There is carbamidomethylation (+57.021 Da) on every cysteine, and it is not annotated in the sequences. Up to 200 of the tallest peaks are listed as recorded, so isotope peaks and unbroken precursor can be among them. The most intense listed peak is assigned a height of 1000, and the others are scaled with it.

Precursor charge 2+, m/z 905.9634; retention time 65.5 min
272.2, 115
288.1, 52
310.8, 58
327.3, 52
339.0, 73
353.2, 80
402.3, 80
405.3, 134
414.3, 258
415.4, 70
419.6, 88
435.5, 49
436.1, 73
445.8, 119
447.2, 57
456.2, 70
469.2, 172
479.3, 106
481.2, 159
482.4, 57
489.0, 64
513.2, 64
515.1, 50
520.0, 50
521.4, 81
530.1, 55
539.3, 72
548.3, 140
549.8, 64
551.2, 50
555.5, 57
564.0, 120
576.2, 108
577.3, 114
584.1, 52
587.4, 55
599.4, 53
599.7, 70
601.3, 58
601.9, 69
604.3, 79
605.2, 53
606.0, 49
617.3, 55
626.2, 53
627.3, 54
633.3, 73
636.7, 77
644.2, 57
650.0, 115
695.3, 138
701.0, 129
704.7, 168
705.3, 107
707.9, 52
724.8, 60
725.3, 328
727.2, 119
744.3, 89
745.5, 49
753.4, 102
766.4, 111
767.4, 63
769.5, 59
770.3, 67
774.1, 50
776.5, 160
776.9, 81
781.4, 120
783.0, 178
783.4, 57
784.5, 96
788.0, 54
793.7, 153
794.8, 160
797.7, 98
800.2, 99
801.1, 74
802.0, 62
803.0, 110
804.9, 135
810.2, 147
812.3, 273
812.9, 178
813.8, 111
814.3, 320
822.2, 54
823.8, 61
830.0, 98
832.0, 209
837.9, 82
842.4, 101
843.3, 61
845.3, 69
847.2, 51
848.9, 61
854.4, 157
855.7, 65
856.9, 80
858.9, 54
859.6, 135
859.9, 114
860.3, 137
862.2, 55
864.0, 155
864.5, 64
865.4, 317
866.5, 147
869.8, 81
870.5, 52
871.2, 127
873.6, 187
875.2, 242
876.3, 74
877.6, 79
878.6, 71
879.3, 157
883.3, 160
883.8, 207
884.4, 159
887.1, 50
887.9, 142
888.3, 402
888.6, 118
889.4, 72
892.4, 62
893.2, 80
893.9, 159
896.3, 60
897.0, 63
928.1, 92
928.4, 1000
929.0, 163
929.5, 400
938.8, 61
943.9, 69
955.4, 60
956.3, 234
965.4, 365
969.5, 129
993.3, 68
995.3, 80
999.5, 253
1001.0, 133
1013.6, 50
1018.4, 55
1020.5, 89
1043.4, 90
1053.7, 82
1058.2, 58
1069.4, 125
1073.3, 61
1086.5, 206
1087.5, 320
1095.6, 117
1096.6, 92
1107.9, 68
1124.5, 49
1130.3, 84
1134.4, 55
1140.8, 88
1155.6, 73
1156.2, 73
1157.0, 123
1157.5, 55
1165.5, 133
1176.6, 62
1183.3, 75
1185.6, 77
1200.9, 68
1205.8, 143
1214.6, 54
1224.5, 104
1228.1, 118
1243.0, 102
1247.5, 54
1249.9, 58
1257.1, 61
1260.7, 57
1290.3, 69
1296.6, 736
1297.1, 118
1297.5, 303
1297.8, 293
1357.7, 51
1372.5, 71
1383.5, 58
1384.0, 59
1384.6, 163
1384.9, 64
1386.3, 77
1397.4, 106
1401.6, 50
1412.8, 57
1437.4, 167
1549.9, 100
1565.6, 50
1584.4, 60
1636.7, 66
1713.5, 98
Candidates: {"LAVGSSPLSAPSGSGEPAAR": "90%"}
Precursor mass error: -5.4 ppm
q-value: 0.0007
Taxon: Prymnesium parvum
Neutral mass: 1809.912 Da
Assigned peaks:
- y4, 414.3
- y4 13C, 415.4
- b6, 515.1
- b8, 725.3
- y8, 744.3
- a9, 784.5
- b9, 812.3
- y18++ or y9-NH3, 814.3
- b10-H2O, 865.4
- b10-H2O 13C, 866.5
- b10, 883.3
- y10, 928.4
- y11, 999.5
- y12-NH3, 1069.4
- y12, 1086.5
- b13, 1124.5
- y14, 1296.6
- b18, 1565.6
- b19, 1636.7

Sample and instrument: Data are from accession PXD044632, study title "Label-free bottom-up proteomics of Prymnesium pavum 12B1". Biological source: Prymnesium parvum. The sample was digested using trypsin. Mass spectrometer Orbitrap Fusion, fragmentation CID. Low-resolution MS/MS; allow 0.5 m/z on fragment masses.